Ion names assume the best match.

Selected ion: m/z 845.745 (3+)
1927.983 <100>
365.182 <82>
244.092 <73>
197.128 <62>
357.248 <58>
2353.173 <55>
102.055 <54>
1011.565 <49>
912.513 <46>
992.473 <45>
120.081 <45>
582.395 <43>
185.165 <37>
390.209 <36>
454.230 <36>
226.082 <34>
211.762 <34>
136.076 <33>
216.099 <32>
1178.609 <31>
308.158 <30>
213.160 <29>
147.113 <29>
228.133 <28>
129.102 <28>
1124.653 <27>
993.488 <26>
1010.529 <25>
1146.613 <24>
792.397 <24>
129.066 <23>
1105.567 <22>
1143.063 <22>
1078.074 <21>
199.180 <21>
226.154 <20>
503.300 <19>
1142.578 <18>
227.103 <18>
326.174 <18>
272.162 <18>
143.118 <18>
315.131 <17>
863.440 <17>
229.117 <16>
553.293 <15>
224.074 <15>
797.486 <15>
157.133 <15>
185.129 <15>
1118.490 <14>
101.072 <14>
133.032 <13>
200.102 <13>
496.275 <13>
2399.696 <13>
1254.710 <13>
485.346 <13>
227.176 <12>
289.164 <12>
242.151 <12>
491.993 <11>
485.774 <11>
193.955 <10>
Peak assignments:
y(2) 289.164
y(3) 390.209
y(4) 503.300
y(6) 792.397
y(7) 863.440
y(8) 992.473
y(9) 1105.567
y(9)²⁺ 553.293
b(3) 216.099
b(11) 1118.490
imm(Q) 101.072
imm(E) 102.055
imm(F) 120.081
Candidate sequences:
* GGTEVHFGEFGIQALEASW[+15.9949]ITNR - 0.40
* other - 0.60
Precursor neutral mass: 2534.213 Da

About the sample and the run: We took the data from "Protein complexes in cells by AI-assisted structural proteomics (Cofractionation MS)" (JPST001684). Species of origin: Bacillus subtilis subsp. subtilis str. 168. Sample details: strain: 168. Digest: trypsin. What were the spectra measured on? Q Exactive.